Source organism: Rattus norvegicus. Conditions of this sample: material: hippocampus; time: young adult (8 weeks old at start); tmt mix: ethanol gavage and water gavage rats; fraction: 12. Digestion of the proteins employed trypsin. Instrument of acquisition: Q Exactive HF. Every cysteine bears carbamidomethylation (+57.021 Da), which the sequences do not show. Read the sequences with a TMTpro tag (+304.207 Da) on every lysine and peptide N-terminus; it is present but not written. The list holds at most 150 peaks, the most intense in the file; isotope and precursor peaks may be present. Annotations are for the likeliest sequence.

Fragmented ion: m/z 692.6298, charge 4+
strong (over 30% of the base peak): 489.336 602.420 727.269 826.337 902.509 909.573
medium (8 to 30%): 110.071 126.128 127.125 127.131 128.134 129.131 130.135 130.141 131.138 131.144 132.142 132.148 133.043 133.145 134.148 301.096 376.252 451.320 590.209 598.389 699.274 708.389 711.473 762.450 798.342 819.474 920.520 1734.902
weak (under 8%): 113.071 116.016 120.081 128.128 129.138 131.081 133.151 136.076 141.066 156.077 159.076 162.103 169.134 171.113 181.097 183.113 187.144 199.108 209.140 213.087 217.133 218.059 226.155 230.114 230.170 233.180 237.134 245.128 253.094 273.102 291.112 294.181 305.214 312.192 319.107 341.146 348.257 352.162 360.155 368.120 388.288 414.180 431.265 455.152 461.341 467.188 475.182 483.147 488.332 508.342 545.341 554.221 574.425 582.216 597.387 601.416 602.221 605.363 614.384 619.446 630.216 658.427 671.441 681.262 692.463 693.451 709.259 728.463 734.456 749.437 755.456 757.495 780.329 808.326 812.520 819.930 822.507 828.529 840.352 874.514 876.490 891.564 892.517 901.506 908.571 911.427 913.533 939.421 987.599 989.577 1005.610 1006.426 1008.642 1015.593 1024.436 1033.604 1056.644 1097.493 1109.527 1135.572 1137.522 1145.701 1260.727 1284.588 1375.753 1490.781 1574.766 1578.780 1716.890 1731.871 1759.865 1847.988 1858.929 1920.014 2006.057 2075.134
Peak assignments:
  110.071 imm. H
  120.081 imm. F
  126.128 reporter ion
  127.125 reporter ion
  127.131 reporter ion
  128.128 reporter ion
  128.134 reporter ion
  129.131 reporter ion
  129.138 reporter ion
  130.135 reporter ion
  130.141 reporter ion
  131.081 GT-CO internal
  131.138 reporter ion
  131.144 reporter ion
  132.142 reporter ion
  132.148 reporter ion
  133.043 imm. C(cam)
  133.145 reporter ion
  133.151 reporter ion
  134.148 reporter ion
  141.066 GT-H2O internal
  159.076 GT internal
  171.113 PT-CO internal
  181.097 PT-H2O internal
  199.108 PT internal
  209.140 HV-CO internal
  217.133 PF-CO internal
  218.059 CG internal
  237.134 HV internal
  245.128 PF internal
  253.094 DH internal
  294.181 TLP-H2O internal
  301.096 CGT-H2O internal
  305.214 whole tag
  312.192 TLP internal
  319.107 CGT internal
  348.257 a1
  352.162 DHV internal
  360.155 PFD internal
  368.120 DDH internal
  376.252 b1
  451.320 y1
  461.341 a2
  467.188 DDHV internal
  475.182 PFDD internal
  483.147 DDDH internal
  489.336 b2
  574.425 a3
  590.209 PFDDD internal
  598.389 y2
  602.420 b3
  711.473 y3
  727.269 PFDDDH internal
  734.456 a4
  762.450 b4
  812.520 y4
  819.474 b5
  891.564 y5-H2O
  902.509 b6-H2O
  909.573 y5
  920.520 b6
  1005.610 a7
  1008.642 y6
  1015.593 b7-H2O
  1033.604 b7
  1145.701 y7
  1260.727 y8
  1375.753 y9
  1490.781 y10
  1716.890 y12-H2O
  1731.871 a13
  1734.902 y12
  1759.865 b13
  1847.988 y13
  1858.929 b14
  2006.057 y15
Possible sequences:
1. ALLCGTLPFDDDHVPTLFK [0.99]
Elemental formula: C115[13C]14H201N25[15N]4O35S; Backbone bonds with an ion: 17 of 18; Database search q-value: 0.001; Protein's organism: Rattus norvegicus; Measured neutral mass: 2766.490 Da; Cleavage: one end was not made by the enzyme; Order not fixed by the main ion series: P8-F9